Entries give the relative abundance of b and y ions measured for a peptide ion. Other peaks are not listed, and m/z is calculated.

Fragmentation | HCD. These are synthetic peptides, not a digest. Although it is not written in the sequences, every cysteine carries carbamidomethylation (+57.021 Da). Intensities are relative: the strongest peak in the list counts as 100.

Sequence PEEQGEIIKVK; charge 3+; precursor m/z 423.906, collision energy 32
[147.113,53][y1] [227.103,50][b2] [244.184,8][y4^2+] [246.181,56][y2] [300.726,10][y5^2+] [356.145,42][b3] [374.276,62][y3] [484.204,25][b4] [487.360,100][y4] [522.308,6][y9^2+]
[541.225,24][b5] [600.444,45][y5] [670.268,47][b6] [729.487,6][y6] [783.352,6][b7] [786.508,15][y7] [914.567,3][y8]

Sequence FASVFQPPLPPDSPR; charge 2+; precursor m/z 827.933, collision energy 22
[175.119,1][y1] [219.113,1][b2] [272.172,2][y2] [306.145,2][b3] [359.204,4][y3] [405.213,5][b4] [488.267,11][y9^2+] [552.282,7][b5] [571.283,1][y5] [625.830,2][y11^2+]
[668.336,33][y6] [675.364,2][y12^2+] [680.340,30][b6] [718.880,3][y13^2+] [777.393,3][b7] [874.446,1][b8] [878.473,7][y8] [975.526,100][y9] [987.530,17][b9] [1084.583,1][b10]
[1103.584,10][y10] [1250.653,9][y11] [1296.662,1][b12] [1383.694,1][b13] [1436.753,1][y13]

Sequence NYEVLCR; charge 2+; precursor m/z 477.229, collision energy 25
[175.119,4][y1] [274.155,1][y4^2+] [278.114,27][b2] [335.150,10][y2] [338.676,1][y5^2+] [407.156,17][b3] [420.208,7][y6^2+] [448.234,33][y3] [506.225,3][b4] [547.302,49][y4]
[619.309,1][b5] [676.345,100][y5] [839.408,4][y6]

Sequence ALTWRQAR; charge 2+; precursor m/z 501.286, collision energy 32
[175.119,100][y1] [185.128,74][b2] [246.156,11][y2] [265.662,3][y4^2+] [286.176,21][b3] [358.701,14][y5^2+] [374.215,29][y3] [409.225,28][y6^2+] [465.767,19][y7^2+] [530.316,4][y4]
[628.357,15][b5] [756.415,18][b6] [817.443,9][y6] [827.452,28][b7]

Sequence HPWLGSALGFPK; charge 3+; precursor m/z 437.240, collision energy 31
[147.113,44][y1] [235.119,29][b2] [244.166,100][y2] [281.173,3][y5^2+] [391.234,7][y3] [421.198,5][b3] [448.255,66][y4] [534.282,5][b4] [561.340,36][y5] [591.304,16][b5]
[632.377,9][y6] [678.336,11][b6] [719.409,3][y7] [749.373,16][b7] [776.430,3][y8]

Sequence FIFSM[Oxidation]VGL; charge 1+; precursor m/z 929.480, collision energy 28
[261.160,100][b2] [288.192,24][y3] [408.228,29][b3] [435.227,40][y4] [522.259,33][y5] [642.296,33][b5] [741.364,12][b6]

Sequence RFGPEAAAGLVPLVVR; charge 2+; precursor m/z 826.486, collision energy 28
[175.119,90][y1] [274.187,5][y2] [304.177,8][b2] [361.198,6][b3] [485.759,14][b10^2+] [535.293,18][b11^2+] [583.393,17][y5] [583.819,13][b12^2+] [587.294,51][b5] [689.896,12][b14^2+]
[852.567,16][y8] [857.426,17][b9] [923.604,14][y9] [970.510,37][b10] [994.641,13][y10] [1065.678,60][y11] [1069.579,100][b11] [1279.716,23][b13] [1291.773,7][y13] [1348.795,18][y14]
[1378.784,14][b14] [1477.853,52][b15] [1495.863,36][y15]